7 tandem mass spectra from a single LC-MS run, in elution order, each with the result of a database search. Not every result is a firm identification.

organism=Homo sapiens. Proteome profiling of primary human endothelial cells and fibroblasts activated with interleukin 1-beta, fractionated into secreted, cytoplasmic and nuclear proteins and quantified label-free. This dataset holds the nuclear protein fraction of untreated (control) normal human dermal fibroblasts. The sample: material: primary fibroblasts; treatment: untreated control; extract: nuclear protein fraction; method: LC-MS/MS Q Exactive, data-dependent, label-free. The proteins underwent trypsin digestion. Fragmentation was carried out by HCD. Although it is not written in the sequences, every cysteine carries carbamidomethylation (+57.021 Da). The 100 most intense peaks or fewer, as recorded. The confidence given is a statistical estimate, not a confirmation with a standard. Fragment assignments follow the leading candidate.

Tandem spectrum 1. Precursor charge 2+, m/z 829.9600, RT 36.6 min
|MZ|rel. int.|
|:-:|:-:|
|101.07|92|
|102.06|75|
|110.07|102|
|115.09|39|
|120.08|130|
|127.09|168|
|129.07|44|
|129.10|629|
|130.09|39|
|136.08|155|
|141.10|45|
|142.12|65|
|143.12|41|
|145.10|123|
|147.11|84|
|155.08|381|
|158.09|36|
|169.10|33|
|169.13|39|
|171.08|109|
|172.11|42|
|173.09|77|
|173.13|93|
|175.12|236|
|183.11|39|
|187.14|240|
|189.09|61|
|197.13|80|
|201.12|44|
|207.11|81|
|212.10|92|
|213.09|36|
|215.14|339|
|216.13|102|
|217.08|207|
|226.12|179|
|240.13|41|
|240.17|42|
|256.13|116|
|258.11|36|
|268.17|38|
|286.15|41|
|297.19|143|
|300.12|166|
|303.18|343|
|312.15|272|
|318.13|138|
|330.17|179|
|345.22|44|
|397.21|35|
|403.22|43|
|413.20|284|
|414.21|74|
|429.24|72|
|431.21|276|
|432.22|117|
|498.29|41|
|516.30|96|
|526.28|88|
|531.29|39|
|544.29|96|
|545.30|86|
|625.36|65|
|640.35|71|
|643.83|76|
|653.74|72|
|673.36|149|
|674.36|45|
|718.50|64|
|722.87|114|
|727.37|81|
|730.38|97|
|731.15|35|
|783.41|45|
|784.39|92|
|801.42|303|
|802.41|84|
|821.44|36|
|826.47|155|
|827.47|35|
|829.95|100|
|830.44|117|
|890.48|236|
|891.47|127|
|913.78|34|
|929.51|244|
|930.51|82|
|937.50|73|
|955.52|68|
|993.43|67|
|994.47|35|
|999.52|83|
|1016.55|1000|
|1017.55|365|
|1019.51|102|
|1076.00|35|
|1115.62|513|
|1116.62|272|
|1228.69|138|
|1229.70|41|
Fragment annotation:
ion	m/z
y1 +R	175.12
y2 +Q	303.18
y5 +QLE	673.36
y6 +Q	801.42
y7 +K	929.51
y8 +S	1016.55
y9 +V	1115.62
y10 +L	1228.69
b2 +LT	215.14
b3 +D	330.17
b4 +T	431.21
b5 +L	544.29
y1-NH3	158.09
y2-NH3	286.15
y3-H2O	414.21
y6-H2O	783.41
y6-NH3	784.39
y8-NH3	999.52
b2-H2O	197.13
b3-H2O	312.15
b4-H2O	413.20
b5-H2O	526.28
b6-H2O	625.36
a2	187.14
a4	403.22
a5	516.30
precursor-NH3++	821.44
precursor++	829.95
internal-TD-CO	189.09
internal-SK	216.13
internal-TD	217.08
internal-EQ	258.11
internal-TDT-H2O	300.12
internal-TDT	318.13
imm Q	101.07
imm E	102.06
b4 M+1	432.22
y5 M+1	674.36
y7 M+1	930.51
y8 M+1	1017.55
y9 M+1	1116.62
y10 M+1	1229.70
Shortlist: {"LTDTLVSKQQLEQR": 0.99}
Molecular formula: C70H123N21O25; Calculated mass: 1657.8999 Da; Backbone bonds with an ion: 10 of 13; Protein: Kinectin (KTN1, Q86UP2); Position in protein: 536-549

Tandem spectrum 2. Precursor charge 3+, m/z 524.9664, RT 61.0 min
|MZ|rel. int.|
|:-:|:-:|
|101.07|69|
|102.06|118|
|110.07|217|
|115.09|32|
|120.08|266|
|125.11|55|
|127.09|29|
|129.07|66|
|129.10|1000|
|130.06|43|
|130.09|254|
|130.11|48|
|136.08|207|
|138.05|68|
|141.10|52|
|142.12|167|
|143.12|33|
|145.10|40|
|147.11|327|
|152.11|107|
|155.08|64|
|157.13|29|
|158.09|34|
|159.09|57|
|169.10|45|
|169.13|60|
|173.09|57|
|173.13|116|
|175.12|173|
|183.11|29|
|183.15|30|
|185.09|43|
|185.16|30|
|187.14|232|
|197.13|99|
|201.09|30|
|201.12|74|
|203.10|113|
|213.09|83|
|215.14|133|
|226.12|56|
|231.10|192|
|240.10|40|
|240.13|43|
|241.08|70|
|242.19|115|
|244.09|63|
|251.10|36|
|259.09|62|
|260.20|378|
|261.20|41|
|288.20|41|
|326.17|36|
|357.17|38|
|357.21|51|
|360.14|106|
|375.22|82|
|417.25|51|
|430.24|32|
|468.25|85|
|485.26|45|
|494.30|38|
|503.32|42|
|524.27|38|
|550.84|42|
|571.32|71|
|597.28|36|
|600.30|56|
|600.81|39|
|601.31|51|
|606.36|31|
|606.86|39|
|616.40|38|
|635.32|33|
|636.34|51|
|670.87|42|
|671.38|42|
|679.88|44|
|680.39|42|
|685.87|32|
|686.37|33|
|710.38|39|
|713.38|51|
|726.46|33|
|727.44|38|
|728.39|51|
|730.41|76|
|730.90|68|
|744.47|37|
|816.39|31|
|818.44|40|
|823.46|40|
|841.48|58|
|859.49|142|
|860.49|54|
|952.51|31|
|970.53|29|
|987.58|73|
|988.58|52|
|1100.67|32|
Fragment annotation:
ion	m/z
y1 +K	147.11
y2 +L	260.20
y3 +D	375.22
y4 +K	503.32
y5 +L	616.40
y6 +Q	744.47
y7 +D	859.49
y7++	430.24
y8 +K	987.58
y8++	494.30
y9 +L	1100.67
y9++	550.84
y11++ +EE	679.88
y12++ +T	730.41
b2 +LT	215.14
y1-H2O	129.10
y1-NH3	130.09
y2-H2O	242.19
y3-H2O	357.21
y6-H2O	726.46
y6-NH3	727.44
y7-H2O	841.48
y10-H2O++	606.36
y11-H2O++	670.87
y11-NH3++	671.38
b2-H2O	197.13
b3-H2O	326.17
a2	187.14
internal-DQL	357.17
internal-TEE	360.14
imm Q	101.07
imm E	102.06
y1-H2O M+1	130.11
y2 M+1	261.20
y10-H2O++ M+1	606.86
y11++ M+1	680.39
y12++ M+1	730.90
y7 M+1	860.49
y8 M+1	988.58
Shortlist: {"LTEELKDQLKDLK": 0.99}
Molecular formula: C69H121N17O24; Calculated mass: 1571.8770 Da; Backbone bonds with an ion: 11 of 12; Protein: Uveal autoantigen with coiled-coil domains and ankyrin repeats (UACA, Q9BZF9); Position in protein: 538-550

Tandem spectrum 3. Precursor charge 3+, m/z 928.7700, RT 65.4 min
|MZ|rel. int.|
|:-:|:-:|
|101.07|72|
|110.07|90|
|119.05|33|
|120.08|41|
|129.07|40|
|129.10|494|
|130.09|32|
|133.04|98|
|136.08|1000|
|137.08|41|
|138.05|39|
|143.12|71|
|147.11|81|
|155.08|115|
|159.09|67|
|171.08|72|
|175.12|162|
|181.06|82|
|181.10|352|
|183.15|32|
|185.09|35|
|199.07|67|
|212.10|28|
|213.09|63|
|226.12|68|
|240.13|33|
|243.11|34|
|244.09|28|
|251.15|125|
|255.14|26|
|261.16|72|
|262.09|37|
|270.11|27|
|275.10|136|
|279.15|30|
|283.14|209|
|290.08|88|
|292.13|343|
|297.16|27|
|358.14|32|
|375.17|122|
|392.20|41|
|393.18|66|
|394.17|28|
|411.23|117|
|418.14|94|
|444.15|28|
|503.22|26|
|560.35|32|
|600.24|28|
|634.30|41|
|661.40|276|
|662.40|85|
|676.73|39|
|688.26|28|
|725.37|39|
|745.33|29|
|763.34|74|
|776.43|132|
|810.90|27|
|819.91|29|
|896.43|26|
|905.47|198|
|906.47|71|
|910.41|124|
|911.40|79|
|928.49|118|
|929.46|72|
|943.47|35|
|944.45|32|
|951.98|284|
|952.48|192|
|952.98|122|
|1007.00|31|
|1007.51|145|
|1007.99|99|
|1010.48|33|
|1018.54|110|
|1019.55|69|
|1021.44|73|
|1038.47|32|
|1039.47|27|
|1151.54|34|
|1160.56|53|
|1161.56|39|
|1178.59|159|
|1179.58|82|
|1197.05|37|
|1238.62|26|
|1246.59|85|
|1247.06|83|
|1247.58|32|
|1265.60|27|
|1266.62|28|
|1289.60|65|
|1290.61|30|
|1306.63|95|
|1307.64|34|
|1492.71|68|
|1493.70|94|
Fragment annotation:
ion	m/z
y1 +R	175.12
y5	560.35
y6 +T	661.40
y7 +D	776.43
y8 +E	905.47
y9 +I	1018.54
y10 +C	1178.59
y11 +Q	1306.63
y12 +W	1492.71
y13++ +K	810.90
y16++ +PGQ	951.98
y19++ +CEQ	1160.56
y21++ +TA	1246.59
b2 +YQ	292.13
b3 +T	393.18
y11-NH3	1289.60
y16-NH3++	943.47
y17-H2O++	1007.00
y17-NH3++	1007.51
y19-H2O++	1151.54
b2-NH3	275.10
b3-H2O	375.17
internal-PG	155.08
internal-QP	226.12
internal-CE-CO	262.09
internal-QPG	283.14
internal-CE	290.08
internal-PGQK	411.23
internal-CEQ	418.14
imm Q	101.07
imm C(cam)	133.04
imm Y	136.08
imm W	159.09
imm Y M+1	137.08
y6 M+1	662.40
y8 M+1	906.47
y16++ M+1	952.48
y16++ M+2	952.98
y9 M+1	1019.55
y11-NH3 M+1	1290.61
y11 M+1	1307.64
y12 M+1	1493.70
Shortlist: {"YQTACEQPGQKWQCIEDTSGKLR with an M+1 precursor": 0.90}
Molecular formula: C117H183N35O40S2; Calculated mass: 2782.2803 Da; Backbone bonds with an ion: 14 of 22; Protein: Extracellular sulfatase Sulf-1 (SULF1, Q8IWU6); Position in protein: 450-472

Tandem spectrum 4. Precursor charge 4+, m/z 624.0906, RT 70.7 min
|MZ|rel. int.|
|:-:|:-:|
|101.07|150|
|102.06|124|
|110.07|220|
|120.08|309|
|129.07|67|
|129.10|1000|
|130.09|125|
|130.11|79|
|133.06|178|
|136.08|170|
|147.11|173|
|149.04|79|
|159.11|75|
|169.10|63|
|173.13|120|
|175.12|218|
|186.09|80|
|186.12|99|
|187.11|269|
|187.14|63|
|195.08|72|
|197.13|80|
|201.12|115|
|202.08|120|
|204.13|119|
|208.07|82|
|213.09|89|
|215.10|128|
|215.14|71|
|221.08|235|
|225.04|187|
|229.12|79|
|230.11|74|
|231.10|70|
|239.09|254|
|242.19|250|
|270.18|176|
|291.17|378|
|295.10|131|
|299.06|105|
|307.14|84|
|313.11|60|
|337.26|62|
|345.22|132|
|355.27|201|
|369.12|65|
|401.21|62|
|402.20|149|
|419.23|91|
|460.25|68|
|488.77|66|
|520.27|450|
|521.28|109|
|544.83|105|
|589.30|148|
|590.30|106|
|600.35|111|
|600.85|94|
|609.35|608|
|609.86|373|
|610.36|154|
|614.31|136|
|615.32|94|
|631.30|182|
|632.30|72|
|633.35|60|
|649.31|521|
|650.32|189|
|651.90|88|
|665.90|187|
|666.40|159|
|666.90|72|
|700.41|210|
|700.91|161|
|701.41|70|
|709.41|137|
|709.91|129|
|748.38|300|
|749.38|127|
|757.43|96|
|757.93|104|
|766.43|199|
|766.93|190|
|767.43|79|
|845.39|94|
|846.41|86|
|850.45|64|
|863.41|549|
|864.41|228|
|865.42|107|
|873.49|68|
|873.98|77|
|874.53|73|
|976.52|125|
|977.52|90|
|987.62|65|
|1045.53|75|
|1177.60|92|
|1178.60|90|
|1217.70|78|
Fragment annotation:
ion	m/z
y1 +K	147.11
y2 +G	204.13
y3 +S	291.17
y4 +Q	419.23
y5 +T	520.27
y6 +E	649.31
y7 +V	748.38
y8 +D	863.41
b2 +IK	242.19
b3 +I	355.27
b7	874.53
b8 +L	987.62
b9++ +T	544.83
b10 +E	1217.70
b10++	609.35
b11++ +I	665.90
b12++ +S	709.41
b13++ +N	766.43
y1-H2O	129.10
y1-NH3	130.09
y2-H2O	186.12
y2-NH3	187.11
y4-H2O	401.21
y4-NH3	402.20
y6-H2O	631.30
y8-H2O	845.39
b3-H2O	337.26
b10-H2O++	600.35
b12-H2O++	700.41
b13-H2O++	757.43
internal-IS-CO	173.13
internal-LT-CO	187.14
internal-LT-H2O	197.13
internal-IS	201.12
internal-SN	202.08
internal-TE-H2O	213.09
internal-VD	215.10
internal-LT	215.14
internal-VE	229.12
internal-TQ	230.11
internal-TE	231.10
imm Q	101.07
imm E	102.06
imm H	110.07
y1-H2O M+1	130.11
y5 M+1	521.28
b10-H2O++ M+1	600.85
b10++ M+1	609.86
b10++ M+2	610.36
y6-H2O M+1	632.30
y6 M+1	650.32
b11++ M+1	666.40
b11++ M+2	666.90
b12-H2O++ M+1	700.91
b12-H2O++ M+2	701.41
b12++ M+1	709.91
y7 M+1	749.38
b13-H2O++ M+1	757.93
b13++ M+1	766.93
b13++ M+2	767.43
y8 M+1	864.41
y8 M+2	865.42
Shortlist: {"IKIPRHELTEISNVDVETQSGK": 0.99}
Molecular formula: C107H181N31O37; Calculated mass: 2492.3235 Da; Backbone bonds with an ion: 17 of 21; Protein: Neuroblast differentiation-associated protein AHNAK (AHNAK, Q09666); Position in protein: 182-203

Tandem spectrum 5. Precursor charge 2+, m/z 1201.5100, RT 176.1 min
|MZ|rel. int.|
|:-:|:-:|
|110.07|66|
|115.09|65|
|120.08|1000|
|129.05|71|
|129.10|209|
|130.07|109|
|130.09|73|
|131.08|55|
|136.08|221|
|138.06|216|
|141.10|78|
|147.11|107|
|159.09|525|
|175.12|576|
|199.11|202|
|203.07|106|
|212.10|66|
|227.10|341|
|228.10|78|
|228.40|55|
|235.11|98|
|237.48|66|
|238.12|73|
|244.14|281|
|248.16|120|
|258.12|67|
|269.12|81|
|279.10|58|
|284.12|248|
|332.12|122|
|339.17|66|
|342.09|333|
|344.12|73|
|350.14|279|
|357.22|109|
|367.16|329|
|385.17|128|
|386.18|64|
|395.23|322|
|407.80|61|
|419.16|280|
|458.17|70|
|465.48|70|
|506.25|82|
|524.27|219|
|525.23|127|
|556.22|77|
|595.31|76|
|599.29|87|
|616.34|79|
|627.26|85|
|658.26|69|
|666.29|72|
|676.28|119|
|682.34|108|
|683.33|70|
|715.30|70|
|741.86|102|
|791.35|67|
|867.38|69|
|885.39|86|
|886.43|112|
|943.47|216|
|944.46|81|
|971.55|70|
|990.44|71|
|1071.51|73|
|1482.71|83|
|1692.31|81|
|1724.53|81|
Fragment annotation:
ion	m/z
y1 +K	147.11
y2 +T	248.16
y3 +F	395.23
y4 +E	524.27
y5 +A	595.31
y6 +S	682.34
y8 +GF	886.43
y10 +QG	1071.51
b2 +SD	203.07
b3 +F	350.14
y1-H2O	129.10
y1-NH3	130.09
y4-H2O	506.25
b3-H2O	332.12
b4-H2O	419.16
b6-H2O	676.28
internal-FS	235.11
internal-WA	258.12
imm F	120.08
imm Y	136.08
imm W	159.09
Shortlist: {"SDFSWAAGQGYCQGGFSAEFTK with an M+1 precursor": 0.65, "SDFSWAAGQ[Deamidated]GYCQGGFSAEFTK": 0.25}
A deamidated peptide is hard to tell from a heavier isotope of the unmodified one.
Protein: Integrin alpha-5 (ITGA5, P08648); Position in protein: 194-215

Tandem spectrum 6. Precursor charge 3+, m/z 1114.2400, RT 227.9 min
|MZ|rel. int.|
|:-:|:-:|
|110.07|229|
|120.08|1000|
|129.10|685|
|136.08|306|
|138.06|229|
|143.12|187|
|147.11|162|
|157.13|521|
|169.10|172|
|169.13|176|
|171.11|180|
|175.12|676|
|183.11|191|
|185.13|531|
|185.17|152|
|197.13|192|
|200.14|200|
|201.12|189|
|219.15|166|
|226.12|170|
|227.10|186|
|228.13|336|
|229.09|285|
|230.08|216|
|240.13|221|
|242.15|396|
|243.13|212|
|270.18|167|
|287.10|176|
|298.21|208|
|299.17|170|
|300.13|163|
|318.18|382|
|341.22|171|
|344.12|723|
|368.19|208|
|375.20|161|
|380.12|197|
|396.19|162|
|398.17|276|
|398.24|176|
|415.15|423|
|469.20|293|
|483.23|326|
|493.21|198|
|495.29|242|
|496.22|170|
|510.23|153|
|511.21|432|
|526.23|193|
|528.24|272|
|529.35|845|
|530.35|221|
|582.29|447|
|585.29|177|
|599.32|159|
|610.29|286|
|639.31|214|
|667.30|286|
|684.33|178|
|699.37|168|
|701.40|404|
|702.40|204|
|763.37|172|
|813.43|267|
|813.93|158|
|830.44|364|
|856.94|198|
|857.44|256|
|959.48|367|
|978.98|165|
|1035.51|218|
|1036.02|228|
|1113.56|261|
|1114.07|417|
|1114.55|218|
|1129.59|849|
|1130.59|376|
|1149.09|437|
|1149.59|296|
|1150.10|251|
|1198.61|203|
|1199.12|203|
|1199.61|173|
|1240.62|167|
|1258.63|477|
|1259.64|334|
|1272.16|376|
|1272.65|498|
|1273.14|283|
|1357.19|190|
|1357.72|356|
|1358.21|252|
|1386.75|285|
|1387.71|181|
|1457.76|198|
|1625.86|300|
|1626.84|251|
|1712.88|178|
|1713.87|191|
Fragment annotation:
ion	m/z
y1 +R	175.12
y4 +QIL	529.35
y6 +GD	701.40
y7 +E	830.44
y8 +E	959.48
y10 +GL	1129.59
y11 +E	1258.63
y12 +K	1386.75
y13 +A	1457.76
y15 +PA	1625.86
y15++	813.43
y16 +S	1712.88
y16++	856.94
y18++ +ED	978.98
y19++ +L	1035.51
y22++ +AGV	1149.09
y23++ +V	1198.61
y24++ +F	1272.16
y26++ +GI	1357.19
b2 +LA	185.13
b3 +G	242.15
b4 +G	299.17
b6 +ND	528.24
b8 +VG	684.33
y11-H2O	1240.62
b5-NH3	396.19
b6-H2O	510.23
b6-NH3	511.21
b7-NH3	610.29
b8-NH3	667.30
a2	157.13
internal-GI-CO	143.12
internal-PA	169.10
internal-GI	171.11
internal-AK	200.14
internal-VAG	228.13
internal-GGN	229.09
internal-ND	230.08
internal-PAA	240.13
internal-LE	243.13
internal-VGI	270.18
internal-GND	287.10
internal-AGGN	300.13
internal-GIF	318.18
internal-AGVL	341.22
internal-GGND	344.12
internal-FVAG	375.20
imm F	120.08
y4 M+1	530.35
y6 M+1	702.40
y15++ M+1	813.93
y16++ M+1	857.44
y10 M+1	1130.59
y22++ M+1	1149.59
y23++ M+1	1199.12
y23++ M+2	1199.61
y11 M+1	1259.64
y16 M+1	1713.87
Shortlist: {"LAGGNDVGIFVAGVLEDSPAAKEGLEEGDQILR with an M+1 precursor": 0.90}
Molecular formula: C145H235N39O51; Calculated mass: 3338.6994 Da; Backbone bonds with an ion: 22 of 32; Protein: Tight junction protein 1 (TJP1, Q07157); Position in protein: 437-469

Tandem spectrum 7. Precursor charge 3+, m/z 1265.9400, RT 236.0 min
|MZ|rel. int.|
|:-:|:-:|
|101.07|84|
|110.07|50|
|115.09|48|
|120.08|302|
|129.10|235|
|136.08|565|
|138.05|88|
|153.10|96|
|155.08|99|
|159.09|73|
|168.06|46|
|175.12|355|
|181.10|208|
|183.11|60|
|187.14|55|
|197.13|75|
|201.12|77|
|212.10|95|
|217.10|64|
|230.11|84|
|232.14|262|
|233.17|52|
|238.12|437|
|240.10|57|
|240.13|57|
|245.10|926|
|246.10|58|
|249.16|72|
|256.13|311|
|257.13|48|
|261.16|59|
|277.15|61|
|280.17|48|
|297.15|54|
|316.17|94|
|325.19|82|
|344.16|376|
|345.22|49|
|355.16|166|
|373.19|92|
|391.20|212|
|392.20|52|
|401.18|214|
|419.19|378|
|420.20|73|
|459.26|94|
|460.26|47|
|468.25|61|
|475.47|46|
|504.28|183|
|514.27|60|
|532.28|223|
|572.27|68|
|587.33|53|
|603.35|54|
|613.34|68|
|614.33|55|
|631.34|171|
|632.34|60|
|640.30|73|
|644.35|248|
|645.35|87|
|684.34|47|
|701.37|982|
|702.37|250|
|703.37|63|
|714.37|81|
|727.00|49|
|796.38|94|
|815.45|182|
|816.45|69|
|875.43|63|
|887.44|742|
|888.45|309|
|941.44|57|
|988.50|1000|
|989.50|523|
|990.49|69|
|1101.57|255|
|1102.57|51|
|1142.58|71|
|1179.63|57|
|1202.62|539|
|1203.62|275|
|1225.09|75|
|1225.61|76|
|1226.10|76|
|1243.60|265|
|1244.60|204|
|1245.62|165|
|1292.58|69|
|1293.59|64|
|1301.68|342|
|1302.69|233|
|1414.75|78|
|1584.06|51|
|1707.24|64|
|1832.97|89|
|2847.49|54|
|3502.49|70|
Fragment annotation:
ion	m/z
y1 +R	175.12
y2 +G	232.14
y3 +I	345.22
y4 +N	459.26
y5 +Q	587.33
y6 +G	644.35
y7 +G	701.37
y8 +W	887.44
y9 +T	988.50
y10 +I	1101.57
y11 +T	1202.62
y12 +V	1301.68
y17	1832.97
y22++	1243.60
y7-NH3	684.34
b2-H2O	240.13
b3-H2O	355.16
b4-H2O	468.25
b6-H2O	640.30
b8-H2O	796.38
b12-H2O	1292.58
internal-PG	155.08
internal-VT-H2O	183.11
internal-VP	197.13
internal-VT	201.12
internal-PGT-H2O	238.12
internal-YI-CO	249.16
internal-PGT	256.13
internal-YI	277.15
internal-PGTY	419.19
internal-PGTYI	532.28
internal-PGTYIV	631.34
imm Q	101.07
imm F	120.08
imm Y	136.08
imm W	159.09
internal-PGTY M+1	420.20
y4 M+1	460.26
internal-PGTYIV M+1	632.34
y6 M+1	645.35
y7 M+1	702.37
y7 M+2	703.37
y8 M+1	888.45
y9 M+1	989.50
y10 M+1	1102.57
y11 M+1	1203.62
b12-H2O M+1	1293.59
y12 M+1	1302.69
Shortlist: {"Q[Deamidated]KDLGDGVYGFEYYPMVPGTYIVTITWGGQNIGR": 0.75, "QKDLGDGVYGFEYYPMVPGTYIVTITWGGQNIGR with an M+1 precursor": 0.15}
A deamidated peptide is hard to tell from a heavier isotope of the unmodified one.
Protein: Filamin-A (FLNA, P21333); Position in protein: 530-563